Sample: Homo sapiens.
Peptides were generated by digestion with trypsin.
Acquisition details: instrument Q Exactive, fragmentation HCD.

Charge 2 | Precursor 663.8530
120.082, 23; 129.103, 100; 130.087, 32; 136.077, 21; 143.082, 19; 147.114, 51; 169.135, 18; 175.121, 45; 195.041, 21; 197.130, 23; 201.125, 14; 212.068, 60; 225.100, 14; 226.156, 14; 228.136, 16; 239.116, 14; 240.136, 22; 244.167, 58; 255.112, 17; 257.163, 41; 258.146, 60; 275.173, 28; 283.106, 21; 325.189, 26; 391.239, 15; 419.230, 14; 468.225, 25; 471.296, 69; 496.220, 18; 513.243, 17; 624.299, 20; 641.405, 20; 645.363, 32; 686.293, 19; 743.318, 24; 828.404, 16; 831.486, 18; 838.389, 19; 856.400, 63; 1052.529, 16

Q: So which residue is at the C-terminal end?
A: Lysine, K.

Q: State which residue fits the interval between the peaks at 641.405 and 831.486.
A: The spacing of 190.081 matches tryptophan (W) with oxidation to kynurenine, whose residue mass is 190.074.

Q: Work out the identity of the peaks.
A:
129.103  y1-18
130.087  y1-17
143.082  b2
147.114  y1
169.135  internal-PV-28
197.130  internal-PV
225.100  internal-SH
228.136  internal-VQ
257.163  y2-18
258.146  y2-17
275.173  y2
325.189  internal-PVQ
468.225  b9-18(2+)
471.296  y4
496.220  b5
641.405  y6
686.293  b6
743.318  b7
828.404  a8
831.486  y7
838.389  b8-18
856.400  b8
1052.529  b10

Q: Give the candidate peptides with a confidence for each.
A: AAESHW(+3.99)GLPVQK - 0.90

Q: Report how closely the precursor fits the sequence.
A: The calculated m/z is 663.8437, so the error is +14.0 ppm.